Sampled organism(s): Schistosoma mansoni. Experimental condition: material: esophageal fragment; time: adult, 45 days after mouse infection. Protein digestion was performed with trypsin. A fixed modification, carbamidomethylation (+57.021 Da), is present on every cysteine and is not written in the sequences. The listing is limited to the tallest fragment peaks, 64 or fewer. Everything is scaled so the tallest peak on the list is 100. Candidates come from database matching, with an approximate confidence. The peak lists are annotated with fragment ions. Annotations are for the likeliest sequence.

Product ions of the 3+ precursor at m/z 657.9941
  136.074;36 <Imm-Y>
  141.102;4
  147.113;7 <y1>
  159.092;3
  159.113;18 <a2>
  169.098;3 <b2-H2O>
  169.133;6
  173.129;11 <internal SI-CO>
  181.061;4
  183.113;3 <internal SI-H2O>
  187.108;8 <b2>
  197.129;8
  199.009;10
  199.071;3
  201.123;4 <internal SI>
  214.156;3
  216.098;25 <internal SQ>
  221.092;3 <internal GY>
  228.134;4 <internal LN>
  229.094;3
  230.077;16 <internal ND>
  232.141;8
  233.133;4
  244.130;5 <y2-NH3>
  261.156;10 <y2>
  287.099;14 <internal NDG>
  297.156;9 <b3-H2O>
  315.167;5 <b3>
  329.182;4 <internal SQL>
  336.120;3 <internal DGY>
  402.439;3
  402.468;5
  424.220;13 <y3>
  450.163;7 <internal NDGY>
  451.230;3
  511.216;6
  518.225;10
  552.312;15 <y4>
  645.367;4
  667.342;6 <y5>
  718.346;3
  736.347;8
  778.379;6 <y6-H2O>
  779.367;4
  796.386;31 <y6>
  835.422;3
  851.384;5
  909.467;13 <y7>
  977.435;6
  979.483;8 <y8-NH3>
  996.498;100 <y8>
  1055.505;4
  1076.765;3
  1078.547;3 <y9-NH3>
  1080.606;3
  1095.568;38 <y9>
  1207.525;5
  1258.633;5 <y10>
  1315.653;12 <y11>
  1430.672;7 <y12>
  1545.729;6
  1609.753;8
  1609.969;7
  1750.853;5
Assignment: VSQLNDGYVSIEDKYNK
P(correct): 99%
Alternative assignments: nothing close
Modified residues: none | Formula: C86H134N22O31 | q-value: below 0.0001 | Observed mass: 1970.960 Da